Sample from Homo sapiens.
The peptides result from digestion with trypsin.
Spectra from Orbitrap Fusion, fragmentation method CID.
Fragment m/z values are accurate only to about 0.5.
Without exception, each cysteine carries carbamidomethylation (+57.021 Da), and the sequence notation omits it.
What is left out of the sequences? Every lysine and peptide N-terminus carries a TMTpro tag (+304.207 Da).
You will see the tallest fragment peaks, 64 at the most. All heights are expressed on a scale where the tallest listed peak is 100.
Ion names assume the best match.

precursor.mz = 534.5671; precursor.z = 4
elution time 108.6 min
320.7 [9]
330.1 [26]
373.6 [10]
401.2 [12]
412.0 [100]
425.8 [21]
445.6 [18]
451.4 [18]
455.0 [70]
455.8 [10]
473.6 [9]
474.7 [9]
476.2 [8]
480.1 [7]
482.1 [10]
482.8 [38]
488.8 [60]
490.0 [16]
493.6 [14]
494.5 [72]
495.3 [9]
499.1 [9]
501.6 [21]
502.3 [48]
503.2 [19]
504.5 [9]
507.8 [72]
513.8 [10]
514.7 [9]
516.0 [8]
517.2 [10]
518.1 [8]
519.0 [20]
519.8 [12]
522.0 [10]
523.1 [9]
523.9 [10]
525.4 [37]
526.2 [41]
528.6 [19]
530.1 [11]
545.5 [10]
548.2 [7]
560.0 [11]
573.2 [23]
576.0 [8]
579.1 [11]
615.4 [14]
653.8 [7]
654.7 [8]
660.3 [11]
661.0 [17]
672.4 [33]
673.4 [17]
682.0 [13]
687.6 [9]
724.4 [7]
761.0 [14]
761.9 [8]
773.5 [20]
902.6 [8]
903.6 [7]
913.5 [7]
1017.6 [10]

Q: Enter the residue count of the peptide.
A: It has 13 residues.

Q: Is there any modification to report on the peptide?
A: No reportable modification.

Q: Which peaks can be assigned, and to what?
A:
ion	m/z
y3	401.2
y4	502.3
y5	615.4
y6	672.4
y7	773.5
y8	902.6
y9	1017.6
b2^2+	425.8
b3^2+	494.5
b4^2+	560.0
b6^2+	682.0
b6^3+	455.0
b7^3+	488.8
b8^2+	761.0
b8^3+	507.8
precursor-H2O^4+	530.1
y4 13C	503.2
y6 13C	673.4

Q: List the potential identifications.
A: KIHMDETGLTILR [firm]

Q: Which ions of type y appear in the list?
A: y3, y4, y5, y6, y7, y8 and y9.

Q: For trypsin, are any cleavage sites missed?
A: n = 1; after K1.

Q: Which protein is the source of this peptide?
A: Protein unc-13 homolog B (UNC13B, O14795), residues 1551 to 1563.

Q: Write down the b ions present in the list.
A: b2, b3, b4, b6, b7 and b8.